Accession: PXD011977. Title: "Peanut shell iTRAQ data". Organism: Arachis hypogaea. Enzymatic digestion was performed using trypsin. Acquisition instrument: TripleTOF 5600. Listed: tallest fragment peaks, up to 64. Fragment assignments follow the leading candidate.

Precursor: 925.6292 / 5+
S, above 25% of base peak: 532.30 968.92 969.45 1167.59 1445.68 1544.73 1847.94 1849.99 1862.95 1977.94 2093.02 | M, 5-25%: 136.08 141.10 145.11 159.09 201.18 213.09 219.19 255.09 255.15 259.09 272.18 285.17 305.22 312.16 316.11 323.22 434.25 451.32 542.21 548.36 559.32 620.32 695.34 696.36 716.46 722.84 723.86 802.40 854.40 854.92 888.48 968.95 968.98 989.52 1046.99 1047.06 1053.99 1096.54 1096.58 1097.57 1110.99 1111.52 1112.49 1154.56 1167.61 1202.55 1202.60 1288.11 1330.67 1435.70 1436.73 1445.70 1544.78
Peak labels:
  1445.68 b9
  1862.95 y17
  2093.02 y19
  969.45 b13++ isotope
  1544.73 b10
  1167.59 b7
  532.30 y4
  968.95 b13++
  136.08 Y immonium
  213.09 int. PD
  989.52 y18++
  1096.54 y20++
  1202.60 y22++
  695.34 y5
  854.40 b11++
  1053.99 b15++
  1110.99 b16++
  542.21 int. PDVDN[Deamidated]
  620.32 b3
  1435.70 y13
  255.15 y2-NH3
  1112.49 y10
  434.25 b1
  312.16 int. PDV
  1330.67 b8
  888.48 y16++
  1288.11 y24++
ID: [iTRAQ8plex]-EADRIYDYDVYNDLGNPDVDN[Deamidated]SLARPILGGSSEYPYPR (70%); or [iTRAQ8plex]-EADRIYDYDVYNDLGN[Deamidated]PDVDNSLARPILGGSSEYPYPR (15%); or [iTRAQ8plex]-EADRIYDYDVYNDLGNPDVDNSLARPILGGSSEYPYPR at M+1 (10%)
Observed mass: 4623.110 Da